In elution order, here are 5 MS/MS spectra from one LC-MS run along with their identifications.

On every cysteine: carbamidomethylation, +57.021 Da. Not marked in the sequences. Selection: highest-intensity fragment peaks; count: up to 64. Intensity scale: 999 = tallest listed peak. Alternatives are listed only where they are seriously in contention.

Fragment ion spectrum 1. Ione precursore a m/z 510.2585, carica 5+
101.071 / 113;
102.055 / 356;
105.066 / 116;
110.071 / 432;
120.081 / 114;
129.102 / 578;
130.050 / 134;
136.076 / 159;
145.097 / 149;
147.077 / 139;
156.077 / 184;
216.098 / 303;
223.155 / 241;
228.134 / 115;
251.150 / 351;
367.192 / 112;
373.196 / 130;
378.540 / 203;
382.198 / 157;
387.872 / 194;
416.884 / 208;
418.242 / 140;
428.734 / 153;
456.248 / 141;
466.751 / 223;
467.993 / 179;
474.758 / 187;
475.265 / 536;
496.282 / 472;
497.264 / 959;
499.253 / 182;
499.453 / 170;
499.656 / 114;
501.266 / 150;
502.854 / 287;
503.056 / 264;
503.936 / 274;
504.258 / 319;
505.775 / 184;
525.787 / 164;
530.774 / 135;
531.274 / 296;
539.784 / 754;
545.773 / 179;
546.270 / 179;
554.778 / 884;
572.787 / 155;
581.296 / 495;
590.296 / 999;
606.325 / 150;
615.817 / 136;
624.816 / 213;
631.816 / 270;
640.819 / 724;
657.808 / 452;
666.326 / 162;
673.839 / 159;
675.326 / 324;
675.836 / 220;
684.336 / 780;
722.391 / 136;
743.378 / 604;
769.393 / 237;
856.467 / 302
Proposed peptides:
  SQKHLQLNETSTAN(deam)HIHSRKDT picked at isotope +1 | probable
Modified residues: deamidation on N14
Monoisotopic mass: 2545.2633 Da
Backbone bonds with an ion: 12 of 21
Ion assignments:
101.071 / 113 "immonium Q";
102.055 / 356 "y1-H2O";
105.066 / 116 "?";
110.071 / 432 "immonium H";
120.081 / 114 "?";
129.102 / 578 "?";
130.050 / 134 "?";
136.076 / 159 "?";
145.097 / 149 "?";
147.077 / 139 "?";
156.077 / 184 "?";
216.098 / 303 "b2";
223.155 / 241 "internal HL-CO";
228.134 / 115 "internal LN";
251.150 / 351 "internal HL";
367.192 / 112 "?";
373.196 / 130 "?";
378.540 / 203 "?";
382.198 / 157 "?";
387.872 / 194 "?";
416.884 / 208 "?";
418.242 / 140 "b7(2+)";
428.734 / 153 "y7(2+)";
456.248 / 141 "?";
466.751 / 223 "b8-NH3(2+)";
467.993 / 179 "?";
474.758 / 187 "?";
475.265 / 536 "b8(2+)";
496.282 / 472 "?";
497.264 / 959 "y8(2+)";
499.253 / 182 "?";
499.453 / 170 "?";
499.656 / 114 "?";
501.266 / 150 "?";
502.854 / 287 "?";
503.056 / 264 "?";
503.936 / 274 "?";
504.258 / 319 "?";
505.775 / 184 "?";
525.787 / 164 "?";
530.774 / 135 "?";
531.274 / 296 "b9-NH3(2+)";
539.784 / 754 "b9(2+)";
545.773 / 179 "y9-H2O(2+)";
546.270 / 179 "y9-H2O(2+) 13C";
554.778 / 884 "y9(2+)";
572.787 / 155 "?";
581.296 / 495 "?";
590.296 / 999 "y10(2+)";
606.325 / 150 "y5";
615.817 / 136 "?";
624.816 / 213 "b11-H2O(2+)";
631.816 / 270 "y11-H2O(2+)";
640.819 / 724 "y11(2+)";
657.808 / 452 "?";
666.326 / 162 "?";
673.839 / 159 "?";
675.326 / 324 "y12-H2O(2+)";
675.836 / 220 "b12-NH3(2+)";
684.336 / 780 "?";
722.391 / 136 "b6";
743.378 / 604 "y6";
769.393 / 237 "?";
856.467 / 302 "y7"

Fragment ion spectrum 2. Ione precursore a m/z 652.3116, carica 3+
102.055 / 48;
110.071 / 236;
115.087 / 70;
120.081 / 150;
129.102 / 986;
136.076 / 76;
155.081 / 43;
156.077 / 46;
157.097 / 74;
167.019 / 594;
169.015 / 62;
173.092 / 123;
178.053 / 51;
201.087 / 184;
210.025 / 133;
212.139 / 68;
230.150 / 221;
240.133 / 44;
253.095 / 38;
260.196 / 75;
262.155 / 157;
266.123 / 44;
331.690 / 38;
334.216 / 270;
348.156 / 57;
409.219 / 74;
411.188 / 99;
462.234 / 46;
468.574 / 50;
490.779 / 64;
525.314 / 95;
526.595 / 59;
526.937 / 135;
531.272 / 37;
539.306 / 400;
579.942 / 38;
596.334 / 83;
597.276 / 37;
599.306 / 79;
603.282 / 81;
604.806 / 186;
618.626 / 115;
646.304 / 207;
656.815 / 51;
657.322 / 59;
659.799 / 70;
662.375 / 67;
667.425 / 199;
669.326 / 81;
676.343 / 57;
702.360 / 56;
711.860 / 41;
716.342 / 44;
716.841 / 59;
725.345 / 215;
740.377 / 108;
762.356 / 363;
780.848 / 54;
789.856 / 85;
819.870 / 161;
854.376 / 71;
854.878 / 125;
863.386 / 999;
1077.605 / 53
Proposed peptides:
  TKSN(deam)GEEPKMGGRMERF | probable
Modified residues: deamidation on N4
Monoisotopic mass: 1953.9037 Da
Backbone bonds with an ion: 6 of 16
Ion assignments:
102.055 / 48 "immonium E";
110.071 / 236 "?";
115.087 / 70 "?";
120.081 / 150 "immonium F";
129.102 / 986 "?";
136.076 / 76 "?";
155.081 / 43 "?";
156.077 / 46 "?";
157.097 / 74 "?";
167.019 / 594 "?";
169.015 / 62 "?";
173.092 / 123 "?";
178.053 / 51 "?";
201.087 / 184 "?";
210.025 / 133 "?";
212.139 / 68 "b2-H2O";
230.150 / 221 "b2";
240.133 / 44 "?";
253.095 / 38 "?";
260.196 / 75 "?";
262.155 / 157 "?";
266.123 / 44 "?";
331.690 / 38 "?";
334.216 / 270 "?";
348.156 / 57 "?";
409.219 / 74 "?";
411.188 / 99 "?";
462.234 / 46 "?";
468.574 / 50 "?";
490.779 / 64 "?";
525.314 / 95 "?";
526.595 / 59 "?";
526.937 / 135 "?";
531.272 / 37 "?";
539.306 / 400 "?";
579.942 / 38 "?";
596.334 / 83 "?";
597.276 / 37 "?";
599.306 / 79 "?";
603.282 / 81 "?";
604.806 / 186 "y10(2+)";
618.626 / 115 "y16(3+)";
646.304 / 207 "precursor-H2O(3+)";
656.815 / 51 "?";
657.322 / 59 "?";
659.799 / 70 "?";
662.375 / 67 "?";
667.425 / 199 "?";
669.326 / 81 "y11(2+)";
676.343 / 57 "?";
702.360 / 56 "?";
711.860 / 41 "?";
716.342 / 44 "?";
716.841 / 59 "?";
725.345 / 215 "?";
740.377 / 108 "?";
762.356 / 363 "y13(2+)";
780.848 / 54 "?";
789.856 / 85 "?";
819.870 / 161 "y14(2+)";
854.376 / 71 "y15-H2O(2+)";
854.878 / 125 "y15-NH3(2+)";
863.386 / 999 "y15(2+)";
1077.605 / 53 "?"

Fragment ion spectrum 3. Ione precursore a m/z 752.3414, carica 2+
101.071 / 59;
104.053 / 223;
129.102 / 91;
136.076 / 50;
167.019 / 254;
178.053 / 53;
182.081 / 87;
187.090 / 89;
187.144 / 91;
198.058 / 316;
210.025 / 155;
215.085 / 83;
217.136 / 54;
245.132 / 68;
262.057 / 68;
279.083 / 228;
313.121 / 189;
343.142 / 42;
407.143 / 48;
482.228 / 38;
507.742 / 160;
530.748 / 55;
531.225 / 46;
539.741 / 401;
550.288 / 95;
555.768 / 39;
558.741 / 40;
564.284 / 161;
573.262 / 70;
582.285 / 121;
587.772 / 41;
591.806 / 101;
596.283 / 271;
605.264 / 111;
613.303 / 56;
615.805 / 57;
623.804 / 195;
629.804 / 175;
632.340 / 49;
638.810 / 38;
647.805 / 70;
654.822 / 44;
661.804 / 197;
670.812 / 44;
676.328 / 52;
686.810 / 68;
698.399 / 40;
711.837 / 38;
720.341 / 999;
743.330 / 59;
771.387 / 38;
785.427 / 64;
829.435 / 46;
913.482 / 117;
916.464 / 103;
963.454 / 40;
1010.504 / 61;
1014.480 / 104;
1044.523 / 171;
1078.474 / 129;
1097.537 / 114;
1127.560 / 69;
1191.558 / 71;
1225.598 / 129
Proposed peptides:
  MM(ox)QSGRKGADIMY | probable
  M(ox)MQSGRKGADIMY | unlikely
These differ only in where the modification sits.
Modified residues: oxidation on M2
Monoisotopic mass: 1502.6680 Da
Backbone bonds with an ion: 7 of 12
Cleavage: one end was not made by the enzyme
Ion assignments under the best match:
101.071 / 59 "immonium Q";
104.053 / 223 "immonium M";
129.102 / 91 "?";
136.076 / 50 "immonium Y";
167.019 / 254 "?";
178.053 / 53 "?";
182.081 / 87 "y1";
187.090 / 89 "?";
187.144 / 91 "?";
198.058 / 316 "?";
210.025 / 155 "?";
215.085 / 83 "b2-CH4SO";
217.136 / 54 "?";
245.132 / 68 "?";
262.057 / 68 "?";
279.083 / 228 "b2";
313.121 / 189 "y2";
343.142 / 42 "b3-CH4SO";
407.143 / 48 "b3";
482.228 / 38 "b9(2+)";
507.742 / 160 "?";
530.748 / 55 "?";
531.225 / 46 "b10-NH3(2+)";
539.741 / 401 "b10(2+)";
550.288 / 95 "?";
555.768 / 39 "?";
558.741 / 40 "?";
564.284 / 161 "?";
573.262 / 70 "?";
582.285 / 121 "?";
587.772 / 41 "b11-NH3(2+)";
591.806 / 101 "?";
596.283 / 271 "b11(2+)";
605.264 / 111 "?";
613.303 / 56 "y11(2+)";
615.805 / 57 "?";
623.804 / 195 "?";
629.804 / 175 "?";
632.340 / 49 "?";
638.810 / 38 "?";
647.805 / 70 "?";
654.822 / 44 "?";
661.804 / 197 "b12(2+)";
670.812 / 44 "?";
676.328 / 52 "?";
686.810 / 68 "?";
698.399 / 40 "?";
711.837 / 38 "?";
720.341 / 999 "precursor-CH4SO(2+)";
743.330 / 59 "precursor-H2O(2+)";
771.387 / 38 "b7-CH4SO";
785.427 / 64 "?";
829.435 / 46 "?";
913.482 / 117 "?";
916.464 / 103 "?";
963.454 / 40 "b9";
1010.504 / 61 "y9";
1014.480 / 104 "b10-CH4SO";
1044.523 / 171 "?";
1078.474 / 129 "b10";
1097.537 / 114 "y10";
1127.560 / 69 "b11-CH4SO";
1191.558 / 71 "b11";
1225.598 / 129 "y11"

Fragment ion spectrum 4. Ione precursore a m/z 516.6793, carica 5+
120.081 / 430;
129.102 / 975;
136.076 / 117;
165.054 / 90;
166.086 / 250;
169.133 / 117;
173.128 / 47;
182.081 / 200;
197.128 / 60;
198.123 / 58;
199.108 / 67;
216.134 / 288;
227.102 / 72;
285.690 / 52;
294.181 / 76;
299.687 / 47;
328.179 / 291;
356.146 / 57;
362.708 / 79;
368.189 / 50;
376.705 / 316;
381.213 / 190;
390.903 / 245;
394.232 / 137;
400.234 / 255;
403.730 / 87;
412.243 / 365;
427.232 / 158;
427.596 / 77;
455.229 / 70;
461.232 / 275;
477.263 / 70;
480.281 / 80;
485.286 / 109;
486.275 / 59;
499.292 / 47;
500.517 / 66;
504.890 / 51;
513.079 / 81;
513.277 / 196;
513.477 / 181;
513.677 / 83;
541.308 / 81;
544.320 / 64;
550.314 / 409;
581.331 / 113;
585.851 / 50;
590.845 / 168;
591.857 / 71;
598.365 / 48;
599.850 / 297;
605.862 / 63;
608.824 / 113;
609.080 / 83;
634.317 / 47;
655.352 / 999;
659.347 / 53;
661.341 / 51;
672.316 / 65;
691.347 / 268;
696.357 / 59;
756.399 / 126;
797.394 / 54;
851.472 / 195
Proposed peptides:
  ERAKISQGTKVPEEKTTN(deam)TVSKF | confident
Modified residues: deamidation on N18
Monoisotopic mass: 2578.3602 Da
Backbone bonds with an ion: 10 of 22
Ion assignments:
120.081 / 430 "immonium F";
129.102 / 975 "?";
136.076 / 117 "?";
165.054 / 90 "?";
166.086 / 250 "y1";
169.133 / 117 "?";
173.128 / 47 "?";
182.081 / 200 "?";
197.128 / 60 "?";
198.123 / 58 "?";
199.108 / 67 "?";
216.134 / 288 "?";
227.102 / 72 "?";
285.690 / 52 "?";
294.181 / 76 "y2";
299.687 / 47 "b5(2+)";
328.179 / 291 "?";
356.146 / 57 "internal PEE";
362.708 / 79 "?";
368.189 / 50 "?";
376.705 / 316 "?";
381.213 / 190 "y3";
390.903 / 245 "?";
394.232 / 137 "?";
400.234 / 255 "b11(3+)";
403.730 / 87 "?";
412.243 / 365 "?";
427.232 / 158 "b8-NH3(2+)";
427.596 / 77 "?";
455.229 / 70 "?";
461.232 / 275 "y12(3+)";
477.263 / 70 "b9-H2O(2+)";
480.281 / 80 "y4";
485.286 / 109 "b4";
486.275 / 59 "?";
499.292 / 47 "?";
500.517 / 66 "?";
504.890 / 51 "?";
513.079 / 81 "precursor-H2O(5+)";
513.277 / 196 "precursor-NH3(5+)";
513.477 / 181 "precursor-NH3(5+) 13C";
513.677 / 83 "precursor-NH3(5+) 13C2";
541.308 / 81 "b10-H2O(2+)";
544.320 / 64 "?";
550.314 / 409 "b10(2+)";
581.331 / 113 "y5";
585.851 / 50 "?";
590.845 / 168 "b11-H2O(2+)";
591.857 / 71 "?";
598.365 / 48 "b5";
599.850 / 297 "b11(2+)";
605.862 / 63 "?";
608.824 / 113 "?";
609.080 / 83 "?";
634.317 / 47 "?";
655.352 / 999 "?";
659.347 / 53 "?";
661.341 / 51 "y18(3+)";
672.316 / 65 "?";
691.347 / 268 "y12(2+)";
696.357 / 59 "y6";
756.399 / 126 "?";
797.394 / 54 "?";
851.472 / 195 "?"

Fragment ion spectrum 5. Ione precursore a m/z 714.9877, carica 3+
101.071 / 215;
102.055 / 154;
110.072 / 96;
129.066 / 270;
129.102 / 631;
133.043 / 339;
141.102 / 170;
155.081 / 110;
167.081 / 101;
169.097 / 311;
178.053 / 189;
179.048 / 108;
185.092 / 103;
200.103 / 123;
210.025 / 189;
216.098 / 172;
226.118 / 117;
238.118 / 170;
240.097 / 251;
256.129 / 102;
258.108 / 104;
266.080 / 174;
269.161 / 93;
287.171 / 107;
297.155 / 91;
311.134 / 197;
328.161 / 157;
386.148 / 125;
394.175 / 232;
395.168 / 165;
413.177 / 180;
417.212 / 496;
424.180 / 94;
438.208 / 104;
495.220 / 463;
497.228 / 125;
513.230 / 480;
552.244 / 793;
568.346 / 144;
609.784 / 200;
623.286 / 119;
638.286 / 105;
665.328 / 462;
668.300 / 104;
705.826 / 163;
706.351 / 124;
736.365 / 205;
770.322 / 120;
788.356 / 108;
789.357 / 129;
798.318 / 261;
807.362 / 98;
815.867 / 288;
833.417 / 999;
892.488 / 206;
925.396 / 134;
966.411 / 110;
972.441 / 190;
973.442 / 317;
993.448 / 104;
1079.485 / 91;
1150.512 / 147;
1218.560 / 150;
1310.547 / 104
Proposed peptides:
  GAEPSAPGGGGSPGACPALGTKSC | confident
Modified residues: only the fixed ones
Monoisotopic mass: 2141.9470 Da
Backbone bonds with an ion: 13 of 23
Cleavage: one end was not made by the enzyme
Ion assignments:
101.071 / 215 "a2";
102.055 / 154 "immonium E";
110.072 / 96 "?";
129.066 / 270 "b2";
129.102 / 631 "?";
133.043 / 339 "immonium C(cam)";
141.102 / 170 "internal AP-CO";
155.081 / 110 "internal PG";
167.081 / 101 "internal PS-H2O";
169.097 / 311 "internal AP";
178.053 / 189 "?";
179.048 / 108 "y1";
185.092 / 103 "internal PS";
200.103 / 123 "?";
210.025 / 189 "?";
216.098 / 172 "?";
226.118 / 117 "internal APG";
238.118 / 170 "internal PSA-H2O";
240.097 / 251 "b3-H2O";
256.129 / 102 "internal PSA";
258.108 / 104 "b3";
266.080 / 174 "y2";
269.161 / 93 "internal GTK-H2O";
287.171 / 107 "internal GTK";
297.155 / 91 "?";
311.134 / 197 "?";
328.161 / 157 "?";
386.148 / 125 "internal PGAC";
394.175 / 232 "y3";
395.168 / 165 "?";
413.177 / 180 "internal PGGGGS";
417.212 / 496 "y8(2+)";
424.180 / 94 "b5-H2O";
438.208 / 104 "?";
495.220 / 463 "y4";
497.228 / 125 "y9(2+)";
513.230 / 480 "b6";
552.244 / 793 "y5";
568.346 / 144 "internal PALGTK";
609.784 / 200 "y12(2+)";
623.286 / 119 "?";
638.286 / 105 "?";
665.328 / 462 "y6";
668.300 / 104 "?";
705.826 / 163 "?";
706.351 / 124 "?";
736.365 / 205 "y7";
770.322 / 120 "?";
788.356 / 108 "?";
789.357 / 129 "?";
798.318 / 261 "?";
807.362 / 98 "y18-NH3(2+)";
815.867 / 288 "y18(2+)";
833.417 / 999 "y8";
892.488 / 206 "?";
925.396 / 134 "b12";
966.411 / 110 "?";
972.441 / 190 "?";
973.442 / 317 "?";
993.448 / 104 "y9";
1079.485 / 91 "?";
1150.512 / 147 "b15";
1218.560 / 150 "y12";
1310.547 / 104 "b16"

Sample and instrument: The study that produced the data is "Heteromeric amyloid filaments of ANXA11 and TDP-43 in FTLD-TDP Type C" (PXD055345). The specimen is from Homo sapiens. Recorded for this sample: material: prefrontal cortex, sarkosyl-insoluble filament extract; clinical group: FTLD-TDP type C; extract: sarkosyl-insoluble, chymotrypsin digest; fraction: 2. The proteins underwent chymotrypsin digestion. Note that the data were acquired on Q Exactive Plus with HCD fragmentation.